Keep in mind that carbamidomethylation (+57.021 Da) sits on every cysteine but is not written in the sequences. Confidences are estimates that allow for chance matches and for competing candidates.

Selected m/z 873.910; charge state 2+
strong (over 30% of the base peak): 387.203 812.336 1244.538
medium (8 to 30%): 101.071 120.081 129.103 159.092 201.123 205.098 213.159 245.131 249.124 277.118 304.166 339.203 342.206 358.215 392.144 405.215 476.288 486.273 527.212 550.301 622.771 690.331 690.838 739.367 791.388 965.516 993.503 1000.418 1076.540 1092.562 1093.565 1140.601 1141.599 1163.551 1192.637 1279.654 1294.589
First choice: FEDYVQ(+0.98)SVDIAAFNK, 50%; FEDYVQSVDIAAFN(+0.98)K, 10%
Observed mass: 1745.805 Da
Matched peaks (top candidate):
y5+: 550.301
y10+: 1093.565
y11+: 1192.637
b2+: 277.118
b3+: 392.144
y1-H2O+: 129.103
y10-NH3+: 1076.540
y14-H2O++: 791.388
a2+: 249.124
Imm-F: 120.081

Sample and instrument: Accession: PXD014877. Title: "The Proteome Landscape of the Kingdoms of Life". Sample conditions: organism: Gallus gallus; fraction: high-pH fraction 7. Cleaved with trypsin. The spectra come from Q Exactive, and fragmentation was by HCD.